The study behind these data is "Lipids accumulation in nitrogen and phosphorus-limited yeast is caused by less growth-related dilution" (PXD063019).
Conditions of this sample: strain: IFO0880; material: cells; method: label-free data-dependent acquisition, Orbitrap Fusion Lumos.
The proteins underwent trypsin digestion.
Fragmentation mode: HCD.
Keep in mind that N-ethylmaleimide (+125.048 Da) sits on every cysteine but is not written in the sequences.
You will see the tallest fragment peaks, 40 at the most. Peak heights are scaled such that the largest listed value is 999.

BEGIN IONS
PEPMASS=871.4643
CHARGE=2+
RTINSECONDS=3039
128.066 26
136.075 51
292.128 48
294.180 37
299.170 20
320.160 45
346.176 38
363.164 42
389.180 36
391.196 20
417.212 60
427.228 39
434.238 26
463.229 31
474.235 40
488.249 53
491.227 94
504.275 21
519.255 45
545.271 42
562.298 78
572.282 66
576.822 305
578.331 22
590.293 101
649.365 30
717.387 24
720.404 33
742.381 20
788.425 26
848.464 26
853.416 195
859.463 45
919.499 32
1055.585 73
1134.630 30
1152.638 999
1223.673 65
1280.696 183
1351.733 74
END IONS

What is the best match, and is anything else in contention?
VGYAAGAPPVAAAAAAGAASK - 99%

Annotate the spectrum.
y6 (504.275), y9 +AAA (717.387), y10 +A (788.425), y11 +A (859.463), y13 +PV (1055.585), y14 +P (1152.638), y14++ (576.822), y15 +A (1223.673), y16 +G (1280.696), y17 +A (1351.733), b3 +VGY (320.160), b4 +A (391.196), b6 +AG (519.255), b7 +A (590.293), y14-H2O (1134.630), b7-H2O (572.282), a7 (562.298), internal GYA (292.128), internal PPV (294.180), internal GYAA (363.164), immonium Y (136.075)

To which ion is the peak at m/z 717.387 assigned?
The ion at m/z 717.387 is y9, corresponding to the last 9 residues (AAAAGAASK), charge 1+.